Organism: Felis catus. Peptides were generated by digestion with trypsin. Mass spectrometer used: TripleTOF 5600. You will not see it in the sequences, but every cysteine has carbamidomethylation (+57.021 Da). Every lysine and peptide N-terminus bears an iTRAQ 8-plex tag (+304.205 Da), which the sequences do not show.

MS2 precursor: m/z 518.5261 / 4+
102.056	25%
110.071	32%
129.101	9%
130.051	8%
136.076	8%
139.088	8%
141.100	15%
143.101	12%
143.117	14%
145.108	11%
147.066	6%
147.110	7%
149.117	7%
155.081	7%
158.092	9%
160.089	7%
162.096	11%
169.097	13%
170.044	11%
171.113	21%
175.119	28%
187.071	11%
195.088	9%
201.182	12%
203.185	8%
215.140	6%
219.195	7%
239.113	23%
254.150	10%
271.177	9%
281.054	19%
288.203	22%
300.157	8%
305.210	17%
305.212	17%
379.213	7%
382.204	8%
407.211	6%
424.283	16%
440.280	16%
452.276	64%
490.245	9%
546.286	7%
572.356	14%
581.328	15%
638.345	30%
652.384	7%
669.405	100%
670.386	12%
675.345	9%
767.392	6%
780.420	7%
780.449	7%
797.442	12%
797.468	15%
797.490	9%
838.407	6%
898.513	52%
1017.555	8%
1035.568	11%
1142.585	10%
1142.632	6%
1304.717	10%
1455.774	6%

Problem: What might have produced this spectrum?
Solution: FEGEPATHTQPGVQLR (confidence 99%)

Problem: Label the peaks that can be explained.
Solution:
ion	m/z
y6	669.405
b1	452.276
y8	898.513
imm(H)	110.071
b3	638.345
y1	175.119
imm(E)	102.056
TH internal	239.113
y2	288.203
whole tag	305.212
a1	424.283
y7	797.468
b2	581.328
y5	572.356
PA internal	169.097
y9	1035.568
EG internal	187.071
y12	1304.717
PGV internal	254.150
y1-NH3	158.092
y2-NH3	271.177
y9-H2O	1017.555
y7-NH3	780.449
PG internal	155.081
y6-NH3	652.384
b4	767.392

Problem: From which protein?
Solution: Septin-type G domain-containing protein (SEPTIN6, A0ABI7VUJ0), residues 310 to 325.

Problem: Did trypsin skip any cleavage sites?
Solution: Zero.

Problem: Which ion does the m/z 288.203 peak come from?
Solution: m/z 288.203 is identified as y2, representing the last 2 residues (LR), charge 1+.

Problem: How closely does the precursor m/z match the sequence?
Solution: The deviation from the calculated m/z of 518.5273 is -2.3 ppm.